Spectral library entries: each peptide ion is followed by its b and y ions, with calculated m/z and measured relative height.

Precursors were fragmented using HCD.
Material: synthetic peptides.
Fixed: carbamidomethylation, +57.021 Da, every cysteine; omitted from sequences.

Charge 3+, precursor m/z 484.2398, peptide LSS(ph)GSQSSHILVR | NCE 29
175.1190,830(y1) 201.1234,620(b2) 274.1874,310(y2) 319.2108,230(y5++) 387.2714,1000(y3)
406.2429,240(y7++) 470.2722,300(y8++) 500.3555,820(y4) 513.7881,510(y9++) 542.2989,940(y10++)
625.7981,560(y11++) 637.4144,670(y5) 669.3141,250(y12++) 811.4785,950(y7) 939.5370,290(y8)
1026.5691,110(y9)

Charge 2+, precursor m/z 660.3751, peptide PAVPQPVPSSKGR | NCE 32
169.0972,540(b2) 268.1656,280(b3) 316.1797,30(y6++) 365.2183,30(b4) 414.2403,60(y8++)
478.2696,10(y9++) 493.2769,50(b5) 526.7960,510(y10++) 576.3302,90(y11++) 631.3522,250(y6)
689.3981,20(b7) 730.4206,30(y7) 827.4734,1000(y8) 955.5320,50(y9) 1052.5847,880(y10)
1151.6531,20(y11)

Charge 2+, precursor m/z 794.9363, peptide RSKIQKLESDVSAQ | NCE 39
147.0764,1000(y1) 218.1135,340(y2) 244.1404,90(b2) 305.1456,80(y3) 372.2354,180(b3)
427.7822,190(b7++) 485.3195,210(b4) 492.3035,210(b8++) 535.8195,120(b9++) 593.3329,340(b10++)
613.3780,500(b5) 642.8671,80(b11++) 686.3832,30(b12++) 721.9017,30(b13++) 741.4730,370(b6)
854.5571,180(b7) 983.5997,220(b8) 1070.6317,70(b9) 1185.6586,550(b10) 1284.7271,40(b11)

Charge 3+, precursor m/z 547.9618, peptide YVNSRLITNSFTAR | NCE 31
175.1190,40(y1) 263.1390,60(b2) 310.6612,20(b5++) 347.2037,60(y3) 494.2722,60(y4)
581.3042,80(y5) 589.8356,20(y10++) 620.3151,30(b5) 633.3517,70(y11++) 690.3731,1000(y12++)
695.3471,100(y6) 733.3992,60(b6) 739.9073,250(y13++) 796.3948,100(y7) 846.4832,30(b7)
909.4789,20(y8) 947.5309,20(b8)

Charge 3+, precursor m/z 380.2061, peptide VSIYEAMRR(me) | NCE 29
187.1077,50(b2) 189.1346,120(y1) 274.1603,80(y4++) 338.6816,30(y5++) 420.2133,320(y6++)
476.2762,20(y3) 476.7553,360(y7++) 520.2713,1000(y8++) 547.3133,30(y4) 676.3559,40(y5)
839.4193,40(y6)

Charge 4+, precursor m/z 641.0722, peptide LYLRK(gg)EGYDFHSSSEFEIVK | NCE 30
147.1128,310(y1) 246.1812,170(y2) 277.1547,180(b2) 359.2653,60(y3) 394.7425,30(b5++)
581.7906,160(y10++) 626.8196,60(b9++) 655.3248,270(y11++) 712.8383,120(y12++) 724.6834,110(y17+++)
762.3781,1000(y18+++) 764.4189,40(y6) 794.3699,40(y13++) 816.7325,700(y19+++) 822.8807,190(y14++)
851.4509,90(y7) 887.4020,50(y15++) 899.4314,50(b14++) 938.4829,150(y8) 963.9527,190(b15++)
1025.5150,290(y9) 1037.4869,60(b16++) 1102.0082,100(b17++) 1162.5739,60(y10)

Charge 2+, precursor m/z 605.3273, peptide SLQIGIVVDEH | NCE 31
156.0768,390(y1) 201.1234,440(b2) 285.1194,300(y2) 329.1819,740(b3) 400.1463,380(y3)
442.2660,80(b4) 499.2147,450(y4) 499.2875,50(b5) 598.2831,560(y5) 711.3672,120(y6)
768.3887,1000(y7) 881.4727,470(y8) 1009.5313,90(y9)

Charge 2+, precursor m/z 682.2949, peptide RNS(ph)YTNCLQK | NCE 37
147.1128,1000(y1) 271.1513,750(b2) 275.1714,420(y2) 408.6555,330(b6++) 488.6708,400(b7++)
816.3036,770(b6) 976.3342,740(b7)